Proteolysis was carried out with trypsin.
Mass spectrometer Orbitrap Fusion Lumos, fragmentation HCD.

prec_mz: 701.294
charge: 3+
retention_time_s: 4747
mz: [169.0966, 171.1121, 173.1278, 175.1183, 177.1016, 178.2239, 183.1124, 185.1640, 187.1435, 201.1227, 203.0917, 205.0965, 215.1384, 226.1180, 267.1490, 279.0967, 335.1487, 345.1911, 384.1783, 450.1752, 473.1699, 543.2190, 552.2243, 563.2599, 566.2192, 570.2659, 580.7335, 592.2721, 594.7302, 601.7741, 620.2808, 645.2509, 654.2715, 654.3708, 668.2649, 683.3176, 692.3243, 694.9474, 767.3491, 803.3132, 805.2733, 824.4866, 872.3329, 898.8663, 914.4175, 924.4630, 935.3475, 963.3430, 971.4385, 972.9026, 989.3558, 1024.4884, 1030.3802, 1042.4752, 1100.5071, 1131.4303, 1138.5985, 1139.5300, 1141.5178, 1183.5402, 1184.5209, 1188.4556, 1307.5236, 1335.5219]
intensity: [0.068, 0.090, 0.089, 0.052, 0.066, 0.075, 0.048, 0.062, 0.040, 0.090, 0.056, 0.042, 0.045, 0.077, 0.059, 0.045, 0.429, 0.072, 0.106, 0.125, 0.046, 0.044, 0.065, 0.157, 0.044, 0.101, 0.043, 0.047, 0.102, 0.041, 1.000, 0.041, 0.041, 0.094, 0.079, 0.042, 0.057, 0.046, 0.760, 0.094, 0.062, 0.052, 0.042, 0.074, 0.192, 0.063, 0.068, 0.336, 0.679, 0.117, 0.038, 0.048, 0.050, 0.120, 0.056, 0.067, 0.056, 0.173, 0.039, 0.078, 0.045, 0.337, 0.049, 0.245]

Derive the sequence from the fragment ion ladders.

The precursor is at m/z 701.294, its charge is 3+, and its neutral mass is 2100.860 Da.

We read the y series from the C-terminus, starting from water plus a proton (19.018):
y1 175.1183: +156.1005 = R
y2 335.1487: +160.0304 = C(+57.02)
y3 450.1752: +115.0265 = D
y4 563.2599: +113.0847 = L/I
y5 620.2808: +57.0209 = G
y6 767.3491: +147.0683 = F
y7 914.4175: +147.0684 = F
y8 971.4385: +57.0210 = G
y9 1042.4752: +71.0367 = A
y10 1139.5300: +97.0548 = P
Mass difference, last y ion to MH+: 962.34 = residues left unassigned

b series, reading in from the N-terminus, initial value a proton (1.007):
b? 803.3132: +802.3059 = residues left unassigned
b? 963.3430: +160.0298 = C(+57.02)
b? 1131.4303: +168.0873 = a mass that would fit A + P
b? 1188.4556: +57.0253 = G
b? 1335.5219: +147.0663 = F

Together the steps give [802.3059 Da]C(cam)PAGFFGLDC(cam)R, with each open stretch written as its mass. L stands for leucine or isoleucine, which have the same mass.

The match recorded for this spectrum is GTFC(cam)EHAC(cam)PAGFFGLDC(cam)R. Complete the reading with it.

802.3059 Da is GTFC(cam)EHA, whose residues add up to 802.307.
Calculated mass 2100.860 Da; observed 2100.860 Da.

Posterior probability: 0.99
Peak identities:
169.10,int(PA)
171.11,int(GL)
175.12,y1
177.10,int(GF-CO)
205.10,int(GF)
226.12,int(PAG)
335.15,y2
384.18,y6^2+
450.18,y3
473.17,b8-H2O^2+
563.26,y4
566.22,b10^2+
570.27,y10^2+
594.73,b11^2+
620.28,y5
668.26,b12^2+
767.35,y6
803.31,b7
898.87,y15^2+
914.42,y7
935.35,a8
963.34,b8
971.44,y8
1042.48,y9
1131.43,b10
1139.53,y10
1188.46,b11
1307.52,a12
1335.52,b12